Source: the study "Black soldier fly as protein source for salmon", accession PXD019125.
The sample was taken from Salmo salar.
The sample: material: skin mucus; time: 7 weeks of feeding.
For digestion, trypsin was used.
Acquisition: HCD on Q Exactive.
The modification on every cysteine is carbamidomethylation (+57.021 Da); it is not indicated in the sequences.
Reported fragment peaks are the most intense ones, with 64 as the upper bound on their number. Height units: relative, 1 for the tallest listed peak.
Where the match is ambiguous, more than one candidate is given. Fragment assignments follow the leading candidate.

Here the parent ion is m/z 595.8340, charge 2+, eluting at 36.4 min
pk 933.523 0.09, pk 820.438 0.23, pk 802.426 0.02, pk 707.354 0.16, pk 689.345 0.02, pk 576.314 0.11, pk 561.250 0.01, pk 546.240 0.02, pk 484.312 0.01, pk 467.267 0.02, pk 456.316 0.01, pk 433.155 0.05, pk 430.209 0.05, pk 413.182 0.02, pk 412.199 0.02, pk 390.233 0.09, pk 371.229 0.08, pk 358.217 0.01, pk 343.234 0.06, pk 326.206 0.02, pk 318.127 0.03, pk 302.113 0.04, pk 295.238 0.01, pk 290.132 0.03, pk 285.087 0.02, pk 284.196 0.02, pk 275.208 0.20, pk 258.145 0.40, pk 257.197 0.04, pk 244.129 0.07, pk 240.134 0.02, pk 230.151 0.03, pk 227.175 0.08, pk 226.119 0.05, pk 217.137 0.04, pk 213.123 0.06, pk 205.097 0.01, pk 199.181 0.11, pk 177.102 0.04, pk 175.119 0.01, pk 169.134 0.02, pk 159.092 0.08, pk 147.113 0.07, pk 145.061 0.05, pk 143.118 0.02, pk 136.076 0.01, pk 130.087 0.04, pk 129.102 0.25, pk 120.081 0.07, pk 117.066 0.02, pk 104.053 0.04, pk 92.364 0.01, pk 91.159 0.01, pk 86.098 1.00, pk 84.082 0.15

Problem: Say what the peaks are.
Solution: y(1)+ 147.113 | y(2)+ 275.208 | y(3)+ 390.233 | y(4)+ 576.314 | y(5)+ 707.354 | y(6)+ 820.438 | y(7)+ 933.523 | y(7)++ 467.267 | b(2)+ 145.061 | b(3)+ 258.145 | b(4)+ 371.229 | b(5)+ 484.312 | y(1)-H2O+ 129.102 | y(1)-NH3+ 130.087 | y(2)-H2O+ 257.197 | y(5)-H2O+ 689.345 | y(6)-H2O+ 802.426 | b(3)-H2O+ 240.134 | a(2)+ 117.066 | a(3)+ 230.151 | a(4)+ 343.234 | a(5)+ 456.316 | internal LI-CO 199.181 | internal LI 227.175 | internal DK 244.129 | internal GLI 284.196 | internal MW-CO 290.132 | internal WD 302.113 | internal MW 318.127 | internal ILM 358.217 | internal WDK 430.209 | internal MWD 433.155 | internal LMWD 546.240 | internal MWDK 561.250 | K-NH3 immonium 84.082 | L/I immonium 86.098 | M immonium 104.053 | W immonium 159.092

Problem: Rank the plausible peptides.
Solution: SGLILMWDKK
ID confidence: almost certain
Next best: none close

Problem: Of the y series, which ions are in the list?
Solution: y1, y2, y3, y4, y5, y6 and y7.